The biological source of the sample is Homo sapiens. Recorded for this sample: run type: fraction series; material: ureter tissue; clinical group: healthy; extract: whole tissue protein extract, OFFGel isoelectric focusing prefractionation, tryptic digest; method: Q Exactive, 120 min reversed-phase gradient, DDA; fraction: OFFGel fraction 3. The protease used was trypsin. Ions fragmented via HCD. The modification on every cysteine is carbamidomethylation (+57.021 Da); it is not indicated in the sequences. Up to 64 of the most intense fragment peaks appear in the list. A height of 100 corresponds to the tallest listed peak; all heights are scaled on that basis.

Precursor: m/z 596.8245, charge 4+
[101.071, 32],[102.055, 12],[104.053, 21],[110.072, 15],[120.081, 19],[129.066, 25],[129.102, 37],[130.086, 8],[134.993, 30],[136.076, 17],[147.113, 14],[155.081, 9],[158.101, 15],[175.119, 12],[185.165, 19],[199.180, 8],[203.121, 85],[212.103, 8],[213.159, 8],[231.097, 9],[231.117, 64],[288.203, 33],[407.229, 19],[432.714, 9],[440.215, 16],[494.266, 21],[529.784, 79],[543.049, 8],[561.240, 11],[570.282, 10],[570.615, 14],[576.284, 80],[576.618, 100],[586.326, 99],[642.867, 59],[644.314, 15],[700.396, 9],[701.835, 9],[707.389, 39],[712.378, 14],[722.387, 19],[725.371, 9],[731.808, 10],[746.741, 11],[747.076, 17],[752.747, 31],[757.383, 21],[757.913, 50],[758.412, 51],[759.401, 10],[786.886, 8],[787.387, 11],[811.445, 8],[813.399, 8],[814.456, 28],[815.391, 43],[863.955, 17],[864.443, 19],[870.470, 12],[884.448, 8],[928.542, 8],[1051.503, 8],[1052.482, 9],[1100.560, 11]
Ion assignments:
| m/z | ion |
|---|---|
| 586.326 | y10(2+) |
| 529.784 | y9(2+) |
| 642.867 | y11(2+) |
| 758.412 | y13(2+) iso1 |
| 757.913 | y13(2+) |
| 707.389 | y12(2+) |
| 288.203 | y2 |
| 101.071 | a2 |
| 752.747 | y20(3+) |
| 814.456 | y14(2+) |
| 129.066 | b2 |
| 757.383 | b8 |
| 494.266 | y8(2+) |
| 175.119 | y1 |
| 102.055 | Imm-E |
| 870.470 | b9 |
| 1100.560 | b11 |
Proposed peptide: GAGTNEKVLTEIIASRTPEELR (prob. 90%)
PTMs: none
Elemental formula: C101H174N30O36
Calculated monoisotopic mass: 2383.2707 Da
Error: -0.8 ppm
Protein: Annexin A5 (ANXA5, P08758)
Location: 102-123
Measured neutral mass: 2383.269 Da
Residues whose order the peaks leave open: G1-A2, G3-V8, S15-E20